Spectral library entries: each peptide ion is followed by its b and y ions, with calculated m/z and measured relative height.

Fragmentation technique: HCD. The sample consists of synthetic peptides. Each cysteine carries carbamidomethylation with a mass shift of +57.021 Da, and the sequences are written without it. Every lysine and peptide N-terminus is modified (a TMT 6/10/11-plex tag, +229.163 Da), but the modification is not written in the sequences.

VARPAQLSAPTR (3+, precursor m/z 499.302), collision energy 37
m=175.119;h=96 y1
m=187.113;h=2 y3++
m=276.167;h=2 y2
m=278.692;h=30 b3++
m=327.218;h=2 b4++
m=329.239;h=17 b1
m=362.737;h=6 b5++
m=373.219;h=23 y3
m=400.276;h=13 b2
m=426.766;h=15 b6++
m=444.257;h=19 y4
m=470.764;h=6 y9++
m=483.308;h=12 b7++
m=526.824;h=60 b8++
m=531.289;h=72 y5
m=556.377;h=4 b3
m=562.343;h=100 b9++
m=584.333;h=17 y11++
m=610.869;h=10 b10++
m=644.373;h=46 y6
m=661.393;h=39 b11++
m=772.431;h=18 y7
m=843.468;h=10 y8
m=852.525;h=2 b6
m=940.521;h=43 y9
m=1052.641;h=4 b8
m=1123.678;h=9 b9

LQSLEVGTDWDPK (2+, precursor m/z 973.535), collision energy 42
m=343.254;h=24 b1
m=376.276;h=26 y1
m=471.313;h=23 b2
m=473.328;h=100 y2
m=558.345;h=21 b3
m=588.355;h=2 y3
m=671.429;h=12 b4
m=774.435;h=1 y4
m=800.472;h=24 b5
m=899.540;h=4 b6
m=956.561;h=2 b7
m=1172.636;h=3 b9

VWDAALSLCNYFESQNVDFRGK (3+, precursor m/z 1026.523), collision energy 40
m=329.239;h=65 b1
m=368.737;h=55 y4++
m=376.276;h=53 y1
m=433.297;h=40 y2
m=515.318;h=17 b2
m=630.345;h=100 b3
m=640.351;h=6 y9++
m=701.382;h=55 b4
m=736.467;h=71 y4
m=772.419;h=89 b5
m=778.407;h=6 y11++
m=851.494;h=9 y5
m=885.503;h=40 b6
m=950.562;h=6 y6
m=972.535;h=27 b7
m=1064.605;h=9 y7
m=1085.619;h=6 b8
m=1192.664;h=5 y8
m=1245.650;h=7 b9
m=1279.696;h=16 y9
m=1408.738;h=8 y10
m=1555.807;h=6 y11

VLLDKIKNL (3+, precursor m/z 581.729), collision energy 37
m=329.239;h=37 b1
m=442.323;h=21 b2
m=514.349;h=13 b5++
m=537.376;h=100 y5++
m=555.407;h=12 b3
m=570.891;h=10 b6++
m=594.889;h=11 y6++
m=603.403;h=17 y3
m=651.431;h=24 y7++
m=670.434;h=52 b4
m=707.974;h=51 y8++
m=716.487;h=10 y4
m=749.520;h=2 b7++
m=1073.745;h=1 y5
m=1188.772;h=2 y6

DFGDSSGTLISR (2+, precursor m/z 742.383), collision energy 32
m=175.119;h=30 y1
m=262.151;h=6 y2
m=345.197;h=37 b1
m=375.235;h=4 y3
m=488.319;h=4 y4
m=492.266;h=10 b2
m=549.287;h=7 b3
m=646.388;h=6 y6
m=664.314;h=78 b4
m=751.346;h=10 b5
m=820.452;h=100 y8
m=838.378;h=9 b6
m=895.399;h=14 b7
m=935.479;h=6 y9
m=992.501;h=21 y10
m=996.447;h=32 b8
m=1109.531;h=32 b9
m=1139.569;h=53 y11
m=1222.615;h=13 b10
m=1309.647;h=15 b11

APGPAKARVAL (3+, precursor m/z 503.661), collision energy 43
m=132.102;h=8 y1
m=203.139;h=6 y2
m=301.207;h=62 b1
m=302.207;h=7 y3
m=398.260;h=3 b2
m=455.282;h=50 b3
m=458.309;h=3 y4
m=479.324;h=2 y7++
m=490.818;h=26 b6++
m=526.337;h=13 b7++
m=527.850;h=14 y8++
m=529.346;h=5 y5
m=556.361;h=11 y9++
m=604.387;h=6 b8++
m=604.887;h=100 y10++
m=623.371;h=3 b5
m=886.604;h=1 y6
m=1111.715;h=4 y9
m=1208.768;h=2 y10

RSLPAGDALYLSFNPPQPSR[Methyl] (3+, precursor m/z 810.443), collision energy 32
m=189.135;h=4 y1
m=348.195;h=7 y6++
m=373.219;h=2 y3
m=463.766;h=6 b7++
m=499.285;h=4 b8++
m=555.827;h=10 b9++
m=598.331;h=4 y5
m=637.359;h=9 b10++
m=693.901;h=5 b11++
m=695.383;h=13 y6
m=737.417;h=4 b12++
m=809.426;h=5 y7
m=810.951;h=100 b13++
m=867.972;h=3 b14++
m=926.526;h=1 b7
m=956.495;h=2 y8
m=997.563;h=1 b8
m=1043.527;h=4 y9
m=1110.647;h=2 b9
m=1156.611;h=1 y10

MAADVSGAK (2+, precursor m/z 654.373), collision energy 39
m=361.211;h=53 b1
m=376.276;h=38 y1
m=432.248;h=41 b2
m=447.313;h=13 y2
m=503.285;h=19 b3
m=504.334;h=28 y3
m=591.366;h=46 y4
m=618.312;h=100 b4
m=690.435;h=49 y5
m=717.380;h=22 b5
m=804.412;h=13 b6
m=805.462;h=18 y6
m=861.434;h=10 b7
m=876.499;h=16 y7
m=932.471;h=10 b8
m=947.536;h=24 y8

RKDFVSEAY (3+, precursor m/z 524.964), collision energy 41
m=182.081;h=98 y1
m=193.639;h=1 b1++
m=253.118;h=15 y2
m=372.268;h=5 b2++
m=386.271;h=7 b1
m=429.782;h=100 b3++
m=503.316;h=33 b4++
m=552.850;h=24 b5++
m=596.366;h=37 b6++
m=660.887;h=53 b7++
m=696.406;h=4 b8++
m=858.556;h=2 b3
m=1005.625;h=3 b4